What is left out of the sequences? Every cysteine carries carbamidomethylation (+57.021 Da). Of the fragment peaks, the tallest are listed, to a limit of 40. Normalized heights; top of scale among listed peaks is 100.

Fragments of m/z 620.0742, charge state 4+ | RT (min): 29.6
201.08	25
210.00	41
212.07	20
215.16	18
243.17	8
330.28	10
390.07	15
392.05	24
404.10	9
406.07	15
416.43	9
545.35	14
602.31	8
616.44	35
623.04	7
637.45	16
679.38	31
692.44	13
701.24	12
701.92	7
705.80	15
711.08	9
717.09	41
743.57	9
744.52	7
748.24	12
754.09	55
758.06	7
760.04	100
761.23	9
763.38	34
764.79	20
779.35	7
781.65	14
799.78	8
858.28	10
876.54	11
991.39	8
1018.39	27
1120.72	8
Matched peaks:
416.43: y3 +QIR
545.35: y4 +E
616.44: y5 +A
763.38: y6 +F
876.54: y7 +I
991.39: y8 +D
1120.72: y9 +E
781.65: y13^2+
1018.39: y17^2+
717.09: y18^3+ +L
760.04: y19^3+ +E
201.08: b2 +SL
330.28: b3 +E
858.28: b15^2+
679.38: b12^2+ or y17^3+
Shortlist:
1. SLELSEEKALEKEDIFAEQIR (prob. 99%)
Calculated mass: 2476.2697 Da
Share of listed intensity explained: 50%
Source protein: Levamisole resistant protein 11 (lev-11, K8FDX2)
Position in protein: 206-226
Protein's organism: Caenorhabditis elegans
Observed mass: 2476.268 Da

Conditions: The sample derives from Caenorhabditis elegans. Experimental condition: strain: N2; genotype: wild type; material: whole worms; time: young adult; extract: amyloid enrichment (water-recovered, NaCl-precipitated insoluble fraction). Proteins were subjected to digestion with trypsin. Setup: Orbitrap Fusion Lumos, HCD. MS2 resolution: low (0.5 m/z tolerance).